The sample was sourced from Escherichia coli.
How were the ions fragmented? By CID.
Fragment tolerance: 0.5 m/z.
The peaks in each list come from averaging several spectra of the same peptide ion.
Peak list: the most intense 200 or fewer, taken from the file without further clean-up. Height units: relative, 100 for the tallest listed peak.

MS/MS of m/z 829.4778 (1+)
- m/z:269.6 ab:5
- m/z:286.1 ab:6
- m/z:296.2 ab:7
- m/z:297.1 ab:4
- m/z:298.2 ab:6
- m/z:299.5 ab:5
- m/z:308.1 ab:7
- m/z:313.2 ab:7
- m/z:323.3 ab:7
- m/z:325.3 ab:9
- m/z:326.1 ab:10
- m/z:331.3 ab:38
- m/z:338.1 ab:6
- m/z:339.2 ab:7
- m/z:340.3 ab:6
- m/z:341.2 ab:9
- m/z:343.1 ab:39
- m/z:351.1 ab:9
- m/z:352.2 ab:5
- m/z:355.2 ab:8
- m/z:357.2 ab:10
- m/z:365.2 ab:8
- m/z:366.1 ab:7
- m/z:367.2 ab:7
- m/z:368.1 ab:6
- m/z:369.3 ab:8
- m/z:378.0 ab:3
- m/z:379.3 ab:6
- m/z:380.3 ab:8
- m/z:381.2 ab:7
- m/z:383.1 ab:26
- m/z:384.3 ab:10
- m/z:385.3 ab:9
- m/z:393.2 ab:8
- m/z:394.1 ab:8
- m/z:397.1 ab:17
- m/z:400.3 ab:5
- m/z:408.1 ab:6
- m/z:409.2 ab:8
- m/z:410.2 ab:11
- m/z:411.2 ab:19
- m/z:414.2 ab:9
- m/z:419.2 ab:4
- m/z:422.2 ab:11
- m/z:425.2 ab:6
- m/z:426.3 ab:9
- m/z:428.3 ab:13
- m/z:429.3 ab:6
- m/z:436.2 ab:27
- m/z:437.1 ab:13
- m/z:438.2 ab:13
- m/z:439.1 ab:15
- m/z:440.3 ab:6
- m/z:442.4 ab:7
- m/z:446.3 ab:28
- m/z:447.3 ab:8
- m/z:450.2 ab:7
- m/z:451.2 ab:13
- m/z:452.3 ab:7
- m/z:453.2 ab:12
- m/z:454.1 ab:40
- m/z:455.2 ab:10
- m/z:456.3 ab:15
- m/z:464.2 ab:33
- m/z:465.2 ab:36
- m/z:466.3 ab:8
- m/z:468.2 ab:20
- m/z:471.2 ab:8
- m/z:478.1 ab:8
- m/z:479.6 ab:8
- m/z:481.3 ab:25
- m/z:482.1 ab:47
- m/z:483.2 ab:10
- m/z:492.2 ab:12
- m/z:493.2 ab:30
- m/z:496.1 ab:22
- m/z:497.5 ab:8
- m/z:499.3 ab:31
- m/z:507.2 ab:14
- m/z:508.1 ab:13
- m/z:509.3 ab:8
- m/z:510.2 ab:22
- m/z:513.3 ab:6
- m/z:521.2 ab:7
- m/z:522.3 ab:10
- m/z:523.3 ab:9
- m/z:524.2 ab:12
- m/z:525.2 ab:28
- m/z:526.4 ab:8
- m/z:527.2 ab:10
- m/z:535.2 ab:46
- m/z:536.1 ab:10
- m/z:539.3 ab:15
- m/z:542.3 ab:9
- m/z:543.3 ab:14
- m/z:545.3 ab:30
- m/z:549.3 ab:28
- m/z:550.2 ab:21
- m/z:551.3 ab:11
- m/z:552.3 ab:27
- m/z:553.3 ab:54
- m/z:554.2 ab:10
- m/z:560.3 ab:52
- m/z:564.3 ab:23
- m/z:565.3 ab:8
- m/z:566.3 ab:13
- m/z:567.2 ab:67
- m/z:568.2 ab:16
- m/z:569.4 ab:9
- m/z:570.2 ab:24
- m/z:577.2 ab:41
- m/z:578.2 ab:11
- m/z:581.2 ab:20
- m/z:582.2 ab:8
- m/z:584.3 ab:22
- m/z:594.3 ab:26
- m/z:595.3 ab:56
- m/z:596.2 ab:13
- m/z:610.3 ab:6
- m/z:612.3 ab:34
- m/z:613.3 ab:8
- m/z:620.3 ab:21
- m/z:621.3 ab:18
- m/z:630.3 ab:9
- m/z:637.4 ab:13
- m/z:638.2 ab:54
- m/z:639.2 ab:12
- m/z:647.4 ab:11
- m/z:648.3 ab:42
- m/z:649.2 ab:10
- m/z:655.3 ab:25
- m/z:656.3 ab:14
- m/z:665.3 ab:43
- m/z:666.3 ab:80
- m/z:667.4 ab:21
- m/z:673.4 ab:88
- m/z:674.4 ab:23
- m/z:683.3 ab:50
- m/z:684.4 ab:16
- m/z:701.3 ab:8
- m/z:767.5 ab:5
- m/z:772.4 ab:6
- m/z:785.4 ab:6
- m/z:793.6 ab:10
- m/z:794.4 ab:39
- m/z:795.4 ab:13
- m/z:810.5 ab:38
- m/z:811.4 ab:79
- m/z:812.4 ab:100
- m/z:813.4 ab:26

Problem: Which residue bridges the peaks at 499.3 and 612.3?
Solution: They sit 113.0 apart, and that matches leucine or isoleucine (L/I) (residue mass 113.1).

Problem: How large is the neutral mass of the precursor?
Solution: It comes to 828.471 Da, via (m/z − 1.00728) × 1.

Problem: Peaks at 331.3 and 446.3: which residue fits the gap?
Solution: Peak-to-peak difference 115.0; matches aspartate (D), residue mass 115.0.

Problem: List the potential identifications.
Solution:
- GVLNDLAK, 0.95

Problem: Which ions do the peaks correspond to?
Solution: 331.3 y3; 428.3 y4-H2O; 446.3 y4; 447.3 y4 isotope; 499.3 b5; 542.3 y5-H2O; 560.3 y5; 584.3 a6; 594.3 b6-H2O; 612.3 b6; 613.3 b6 isotope; 665.3 b7-H2O; 673.4 y6; 674.4 y6 isotope; 683.3 b7; 684.4 b7 isotope; 811.4 parent-H2O

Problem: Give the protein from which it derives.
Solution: Chaperone protein ClpB (clpB, P63284), residues 261 to 268 (shared; other genes: 1).